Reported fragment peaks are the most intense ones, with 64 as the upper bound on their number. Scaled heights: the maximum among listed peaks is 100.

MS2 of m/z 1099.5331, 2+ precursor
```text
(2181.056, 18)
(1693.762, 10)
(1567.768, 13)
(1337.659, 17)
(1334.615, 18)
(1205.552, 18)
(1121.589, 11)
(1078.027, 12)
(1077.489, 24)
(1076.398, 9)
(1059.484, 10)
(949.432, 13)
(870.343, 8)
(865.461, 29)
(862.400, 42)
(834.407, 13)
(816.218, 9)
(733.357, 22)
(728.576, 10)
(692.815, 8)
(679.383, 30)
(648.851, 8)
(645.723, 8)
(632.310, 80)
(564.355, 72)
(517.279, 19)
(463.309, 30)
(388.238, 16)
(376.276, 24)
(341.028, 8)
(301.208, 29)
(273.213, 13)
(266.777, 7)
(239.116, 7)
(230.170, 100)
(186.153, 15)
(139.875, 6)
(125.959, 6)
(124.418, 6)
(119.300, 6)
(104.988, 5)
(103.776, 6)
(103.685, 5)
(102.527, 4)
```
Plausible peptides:
1) [+229.1629]-ASEDTESQQQWDTSK[+229.1629] | 99%
Chemical formula: C86[13C]8H146N22[15N]2O36 | Calculated monoisotopic mass: 2197.0541 Da | Mass error: -1.1 ppm | Explained intensity: 72% | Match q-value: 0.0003 | Observed mass: 2197.052 Da | Order not shown by the fragments: none
Peaks accounted for: 376.276 = y1+, 463.309 = y2+, 564.355 = y3+, 679.383 = y4+, 865.461 = y5+, 1121.589 = y7+, 301.208 = b1+, 388.238 = b2+, 517.279 = b3+, 632.310 = b4+, 733.357 = b5+, 862.400 = b6+, 949.432 = b7+, 1077.489 = b8+, 1205.552 = b9+, 1059.484 = b8-H2O+, 273.213 = a1+, 834.407 = a6+, 230.170 = whole tag

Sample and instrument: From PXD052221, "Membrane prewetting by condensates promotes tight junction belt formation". Organism(s): Canis lupus familiaris. Experimental condition: strain: MDCK-II. Digestion of the proteins employed trypsin. Note that the instrument was Orbitrap Fusion Lumos.